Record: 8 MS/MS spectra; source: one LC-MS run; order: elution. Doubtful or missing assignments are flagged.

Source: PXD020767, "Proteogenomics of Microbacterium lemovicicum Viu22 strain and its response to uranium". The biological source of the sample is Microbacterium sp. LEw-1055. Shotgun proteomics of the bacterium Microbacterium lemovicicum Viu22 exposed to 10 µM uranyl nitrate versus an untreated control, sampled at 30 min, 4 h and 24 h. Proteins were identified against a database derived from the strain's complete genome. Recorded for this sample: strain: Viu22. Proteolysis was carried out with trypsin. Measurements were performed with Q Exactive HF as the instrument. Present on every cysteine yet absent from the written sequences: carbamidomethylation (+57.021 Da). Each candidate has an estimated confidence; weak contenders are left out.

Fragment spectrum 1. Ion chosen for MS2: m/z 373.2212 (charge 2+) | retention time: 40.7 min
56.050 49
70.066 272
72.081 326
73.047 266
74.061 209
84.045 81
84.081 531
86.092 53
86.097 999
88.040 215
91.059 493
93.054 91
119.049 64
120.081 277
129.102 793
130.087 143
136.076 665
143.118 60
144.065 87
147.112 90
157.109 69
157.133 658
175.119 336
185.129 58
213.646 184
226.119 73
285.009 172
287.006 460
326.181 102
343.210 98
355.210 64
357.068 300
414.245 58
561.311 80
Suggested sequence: AIFAPAR (70%)
What each peak is: 175.119 -> y1 +R; 343.210 -> y3 +PA; 414.245 -> y4 +A; 561.311 -> y5 +F; 185.129 -> b2 +AI; 157.109 -> y1-H2O; 326.181 -> y3-NH3; 157.133 -> a2; 70.066 -> P immonium; 86.097 -> L/I immonium; 120.081 -> F immonium

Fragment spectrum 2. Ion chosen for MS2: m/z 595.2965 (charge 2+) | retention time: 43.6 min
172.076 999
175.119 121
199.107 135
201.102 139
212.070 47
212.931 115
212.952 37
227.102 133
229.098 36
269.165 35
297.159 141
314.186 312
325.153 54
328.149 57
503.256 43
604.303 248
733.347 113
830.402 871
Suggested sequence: not identified

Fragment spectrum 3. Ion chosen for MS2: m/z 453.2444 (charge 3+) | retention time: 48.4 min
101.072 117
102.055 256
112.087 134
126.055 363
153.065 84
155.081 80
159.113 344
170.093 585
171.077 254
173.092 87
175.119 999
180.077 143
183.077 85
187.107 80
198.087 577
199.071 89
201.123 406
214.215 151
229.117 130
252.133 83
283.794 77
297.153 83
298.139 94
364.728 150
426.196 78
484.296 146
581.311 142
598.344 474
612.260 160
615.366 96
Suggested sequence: not identified

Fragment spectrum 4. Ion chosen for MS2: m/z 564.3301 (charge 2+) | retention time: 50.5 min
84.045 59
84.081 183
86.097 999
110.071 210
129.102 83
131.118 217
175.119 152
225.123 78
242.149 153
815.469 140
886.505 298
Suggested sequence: IQASAQLQLR (90%)
Cleavages seen: 3 of 9
What each peak is: 175.119 -> y1 +R; 815.469 -> y7; 886.505 -> y8 +A; 242.149 -> b2 +IQ; 225.123 -> b2-NH3; 84.045 -> Q-NH3 immonium; 86.097 -> L/I immonium

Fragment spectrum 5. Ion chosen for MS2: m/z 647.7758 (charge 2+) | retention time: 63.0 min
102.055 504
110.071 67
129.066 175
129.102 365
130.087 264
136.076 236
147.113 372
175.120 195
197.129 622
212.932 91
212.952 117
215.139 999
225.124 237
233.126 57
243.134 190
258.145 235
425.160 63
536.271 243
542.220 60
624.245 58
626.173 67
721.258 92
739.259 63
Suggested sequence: no confident match

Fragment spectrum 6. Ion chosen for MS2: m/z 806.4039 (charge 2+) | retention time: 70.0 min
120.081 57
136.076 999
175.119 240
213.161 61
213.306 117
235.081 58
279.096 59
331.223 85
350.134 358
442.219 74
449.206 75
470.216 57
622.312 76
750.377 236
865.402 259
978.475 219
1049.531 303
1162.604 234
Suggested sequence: unidentified
A peptide near this m/z would explain some peaks: ADYVLAIDQGTTSTR/2 at m/z 805.90, with 175.119 -> y1; 350.134 -> b3; 449.206 -> b4; 622.312 -> y6; 750.377 -> y7; 865.402 -> y8; 1162.604 -> y11

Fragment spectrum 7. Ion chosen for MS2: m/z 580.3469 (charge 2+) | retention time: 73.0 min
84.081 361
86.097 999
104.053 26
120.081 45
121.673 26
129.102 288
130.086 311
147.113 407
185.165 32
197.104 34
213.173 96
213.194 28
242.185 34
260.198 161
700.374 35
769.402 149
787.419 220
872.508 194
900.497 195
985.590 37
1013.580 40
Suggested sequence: GREIMLSLLK (85%)
Cleavages seen: 4 of 9
What each peak is: 147.113 -> y1 +K; 260.198 -> y2 +L; 700.374 -> b6; 787.419 -> b7 +S; 900.497 -> b8 +L; 1013.580 -> b9 +L; 129.102 -> y1-H2O; 130.086 -> y1-NH3; 242.185 -> y2-H2O; 197.104 -> b2-NH3; 769.402 -> b7-H2O; 872.508 -> a8; 985.590 -> a9; 84.081 -> K-NH3 immonium; 86.097 -> L/I immonium; 104.053 -> M immonium

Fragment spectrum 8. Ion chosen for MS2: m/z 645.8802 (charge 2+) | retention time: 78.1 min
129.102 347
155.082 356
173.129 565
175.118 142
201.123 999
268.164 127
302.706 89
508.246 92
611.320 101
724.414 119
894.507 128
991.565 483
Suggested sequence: SLVPGLLEVAHR (99%)
Cleavages seen: 6 of 11
What each peak is: 175.118 -> y1 +R; 611.320 -> y5; 724.414 -> y6 +L; 894.507 -> y8 +GL; 991.565 -> y9 +P; 201.123 -> b2 +SL; 173.129 -> a2; 155.082 -> PG internal; 268.164 -> PGL internal